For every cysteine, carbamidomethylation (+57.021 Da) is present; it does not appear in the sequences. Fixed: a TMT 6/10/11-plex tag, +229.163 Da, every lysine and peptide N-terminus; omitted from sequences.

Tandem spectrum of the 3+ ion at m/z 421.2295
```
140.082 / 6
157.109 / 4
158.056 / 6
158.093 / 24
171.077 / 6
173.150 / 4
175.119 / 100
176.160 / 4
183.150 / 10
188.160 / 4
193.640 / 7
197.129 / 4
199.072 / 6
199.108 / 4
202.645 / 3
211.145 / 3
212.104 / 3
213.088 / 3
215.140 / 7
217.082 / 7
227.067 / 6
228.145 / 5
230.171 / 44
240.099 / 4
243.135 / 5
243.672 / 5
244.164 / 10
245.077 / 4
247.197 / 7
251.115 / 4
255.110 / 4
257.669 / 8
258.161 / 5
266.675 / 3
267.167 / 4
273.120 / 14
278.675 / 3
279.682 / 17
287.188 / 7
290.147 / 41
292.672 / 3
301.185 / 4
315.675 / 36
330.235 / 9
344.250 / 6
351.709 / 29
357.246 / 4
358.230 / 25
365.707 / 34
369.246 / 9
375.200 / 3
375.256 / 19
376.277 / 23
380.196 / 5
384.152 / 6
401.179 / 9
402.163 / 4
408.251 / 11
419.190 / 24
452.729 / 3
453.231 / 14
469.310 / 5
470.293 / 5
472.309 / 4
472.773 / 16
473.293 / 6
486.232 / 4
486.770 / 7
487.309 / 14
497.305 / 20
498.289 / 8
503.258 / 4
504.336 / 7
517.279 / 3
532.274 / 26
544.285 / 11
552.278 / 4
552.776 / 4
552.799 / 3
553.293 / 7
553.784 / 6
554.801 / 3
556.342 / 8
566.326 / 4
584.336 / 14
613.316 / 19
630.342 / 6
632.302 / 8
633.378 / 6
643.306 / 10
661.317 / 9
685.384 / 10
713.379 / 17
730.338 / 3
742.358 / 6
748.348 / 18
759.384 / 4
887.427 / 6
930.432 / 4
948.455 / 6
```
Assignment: QRSELEDR
ID confidence: 99%
Competing matches: nothing close
PTMs: only the fixed ones; Molecular formula: C48[13C]4H89N16[15N]O19; Calculated mass: 1260.6625 Da; Precursor error: +3.3 ppm; Measured neutral mass: 1260.667 Da
Assignments:
| m/z | ion |
|---|---|
| 175.12 | y1 |
| 290.15 | y2 |
| 419.19 | y3 |
| 532.27 | y4 |
| 661.32 | y5 |
| 748.35 | y6 |
| 452.73 | y7^2 |
| 358.23 | b1 |
| 257.67 | b2^2 |
| 301.19 | b3^2 |
| 365.71 | b4^2 |
| 486.77 | b6^2 |
| 544.29 | b7^2 |
| 157.11 | y1-H2O |
| 158.09 | y1-NH3 |
| 273.12 | y2-NH3 |
| 401.18 | y3-H2O |
| 402.16 | y3-NH3 |
| 643.31 | y5-H2O |
| 730.34 | y6-H2O |
| 887.43 | y7-NH3 |
| 497.31 | b2-NH3 |
| 584.34 | b3-NH3 |
| 292.67 | b3-NH3^2 |
| 713.38 | b4-NH3 |
| 330.24 | a1 |
| 199.07 | SE-H2O internal |
| 215.14 | EL-CO internal |
| 217.08 | SE internal |
| 227.07 | ED-H2O internal |
| 243.14 | EL internal |
| 245.08 | ED internal |
| 230.17 | intact tag |

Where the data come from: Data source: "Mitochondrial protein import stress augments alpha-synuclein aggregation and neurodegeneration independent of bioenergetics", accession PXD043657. Origin (species): Mus musculus. The sample: material: spinal cord, Triton X-100 insoluble fraction; extract: 0.5% Triton X-100 insoluble fraction. Peptides were generated by digestion with trypsin. Instrument for these spectra: Orbitrap Fusion Lumos.